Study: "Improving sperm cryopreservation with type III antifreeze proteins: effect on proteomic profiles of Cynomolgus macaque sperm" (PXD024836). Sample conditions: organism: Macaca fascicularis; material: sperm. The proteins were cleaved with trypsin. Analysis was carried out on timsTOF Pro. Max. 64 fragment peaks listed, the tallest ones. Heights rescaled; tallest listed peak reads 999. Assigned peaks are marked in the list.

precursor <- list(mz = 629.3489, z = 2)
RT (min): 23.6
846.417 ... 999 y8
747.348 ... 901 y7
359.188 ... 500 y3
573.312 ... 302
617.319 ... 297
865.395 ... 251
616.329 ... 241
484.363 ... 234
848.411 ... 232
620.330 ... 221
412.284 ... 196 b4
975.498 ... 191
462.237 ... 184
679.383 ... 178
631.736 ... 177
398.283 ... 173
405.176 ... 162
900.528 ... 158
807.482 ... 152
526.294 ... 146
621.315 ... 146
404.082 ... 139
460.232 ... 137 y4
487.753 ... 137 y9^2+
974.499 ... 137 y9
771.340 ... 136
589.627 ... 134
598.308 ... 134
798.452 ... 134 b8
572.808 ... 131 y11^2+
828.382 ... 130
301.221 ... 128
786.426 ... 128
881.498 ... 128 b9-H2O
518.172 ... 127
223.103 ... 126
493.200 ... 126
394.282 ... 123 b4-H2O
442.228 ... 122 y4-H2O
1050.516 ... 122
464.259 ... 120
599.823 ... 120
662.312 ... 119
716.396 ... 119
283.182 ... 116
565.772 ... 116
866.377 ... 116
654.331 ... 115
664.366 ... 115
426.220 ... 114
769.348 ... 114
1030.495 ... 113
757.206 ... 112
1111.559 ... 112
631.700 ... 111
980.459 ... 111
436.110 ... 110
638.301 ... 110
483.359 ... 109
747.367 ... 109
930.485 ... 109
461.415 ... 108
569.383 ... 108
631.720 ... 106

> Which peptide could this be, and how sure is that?
LGIKVGETTPDK - 0.99

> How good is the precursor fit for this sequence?
The calculated m/z comes out at 629.3561, for an error of -11.4 ppm.